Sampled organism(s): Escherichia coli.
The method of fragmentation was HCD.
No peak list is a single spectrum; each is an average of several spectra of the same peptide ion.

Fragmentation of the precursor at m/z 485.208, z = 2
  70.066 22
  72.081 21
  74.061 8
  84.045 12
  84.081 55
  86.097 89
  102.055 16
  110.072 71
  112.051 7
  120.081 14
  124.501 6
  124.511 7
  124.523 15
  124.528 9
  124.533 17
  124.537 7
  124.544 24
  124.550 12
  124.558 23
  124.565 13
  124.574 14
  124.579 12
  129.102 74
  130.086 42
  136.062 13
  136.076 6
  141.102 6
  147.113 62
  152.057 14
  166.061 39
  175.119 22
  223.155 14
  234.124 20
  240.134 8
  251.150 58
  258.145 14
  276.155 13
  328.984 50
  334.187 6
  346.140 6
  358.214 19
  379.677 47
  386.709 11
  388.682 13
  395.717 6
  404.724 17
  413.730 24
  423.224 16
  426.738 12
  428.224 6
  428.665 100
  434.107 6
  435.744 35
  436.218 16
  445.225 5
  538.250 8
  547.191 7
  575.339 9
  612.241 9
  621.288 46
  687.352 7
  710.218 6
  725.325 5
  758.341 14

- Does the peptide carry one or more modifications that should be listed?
  Yes, it carries phosphorylation on T3.

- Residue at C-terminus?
  Lysine, written K.

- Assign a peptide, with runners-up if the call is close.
  IHT(+79.97)DFEK (confidence 99%)

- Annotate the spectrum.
  m/z 84.045: Imm-E-H2O
m/z 84.081: Imm-K-NH3
m/z 86.097: Imm-L/I
m/z 102.055: Imm-E
m/z 110.072: Imm-H
m/z 120.081: Imm-F
m/z 129.102: y1-H2O
m/z 130.086: y1-NH3
m/z 147.113: y1
m/z 223.155: a2
m/z 251.150: b2
m/z 258.145: y2-H2O
m/z 276.155: y2
m/z 334.187: b3-H3PO4
m/z 379.677: y6-H3PO4++
m/z 423.224: y3
m/z 428.665: y6++
m/z 434.107: int HT(+79.97)D
m/z 436.218: parent-H3PO4++
m/z 538.250: y4
m/z 547.191: b4
m/z 621.288: y5-H3PO4
m/z 725.325: b6-H3PO4
m/z 758.341: y6-H3PO4

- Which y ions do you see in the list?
  y1, y2, y3, y4 and y6.

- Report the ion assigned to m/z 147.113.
  m/z 147.113 is labelled y1, which refers to the last residue (K), charge 1+.